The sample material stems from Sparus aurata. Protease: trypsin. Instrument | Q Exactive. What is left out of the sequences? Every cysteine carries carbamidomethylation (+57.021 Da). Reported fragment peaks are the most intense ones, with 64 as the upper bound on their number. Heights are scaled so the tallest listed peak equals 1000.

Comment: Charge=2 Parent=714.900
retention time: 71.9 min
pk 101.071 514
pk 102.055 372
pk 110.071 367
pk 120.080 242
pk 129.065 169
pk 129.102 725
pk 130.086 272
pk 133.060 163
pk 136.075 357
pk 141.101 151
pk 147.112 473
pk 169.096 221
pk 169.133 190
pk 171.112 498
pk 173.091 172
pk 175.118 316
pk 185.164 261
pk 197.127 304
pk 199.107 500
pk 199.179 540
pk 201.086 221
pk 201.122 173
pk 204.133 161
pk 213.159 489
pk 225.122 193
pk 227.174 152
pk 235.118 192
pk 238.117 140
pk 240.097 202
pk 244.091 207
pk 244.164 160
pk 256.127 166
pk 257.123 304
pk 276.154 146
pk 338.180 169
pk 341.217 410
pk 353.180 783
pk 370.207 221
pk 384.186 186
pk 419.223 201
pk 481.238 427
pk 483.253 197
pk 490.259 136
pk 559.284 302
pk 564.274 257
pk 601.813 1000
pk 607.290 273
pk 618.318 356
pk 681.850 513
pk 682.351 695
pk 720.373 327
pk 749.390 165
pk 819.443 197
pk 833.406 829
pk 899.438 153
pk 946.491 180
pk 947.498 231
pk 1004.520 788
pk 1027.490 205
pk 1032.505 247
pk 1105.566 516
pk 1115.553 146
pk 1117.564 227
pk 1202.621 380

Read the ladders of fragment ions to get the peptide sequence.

The precursor is at m/z 714.900, its charge is 2+, and its neutral mass is 1427.785 Da.

In the y series, reading runs from the C-terminus and begins at water plus a proton (19.018):
y1 147.112: +128.094 = K
y2 276.154: +129.042 = E
y? 607.290: +331.136 = residues not identified by this step
y? 720.373: +113.083 = L/I
y? 819.443: +99.070 = V
y? 947.498: +128.055 = a gap consistent with Q, or A + G
y? 1004.520: +57.022 = G
y? 1105.566: +101.046 = T
y? 1202.621: +97.055 = P
MH+ - last y ion: 226.17 = tentatively L/I + L/I

What the steps support is (226.17 Da)PTG(128.055 Da)VL(331.136 Da)EK; they leave the rest open. Each L may be isoleucine.

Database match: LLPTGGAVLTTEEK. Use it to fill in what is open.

Gap 226.17 -> LL (226.168)
Gap 128.055 -> GA (128.059)
Gap 331.136 -> TTE (331.138)
Whole peptide: calculated 1427.787 Da, measured 1427.785.

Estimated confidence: 0.99
Annotation:
y1	147.112
y2	276.154
y5	607.290
y6	720.373
y7	819.443
y9	947.498
y10	1004.520
y11	1105.566
y12	1202.621
y12²⁺	601.813
b2	227.174
y1-H2O	129.102
y1-NH3	130.086
a2	199.179
internal-PTG-H2O	238.117
internal-PTG	256.127
internal-GAVL	341.217
internal-PTGGA	384.186
internal-PTGGAV	483.253
immonium E	102.055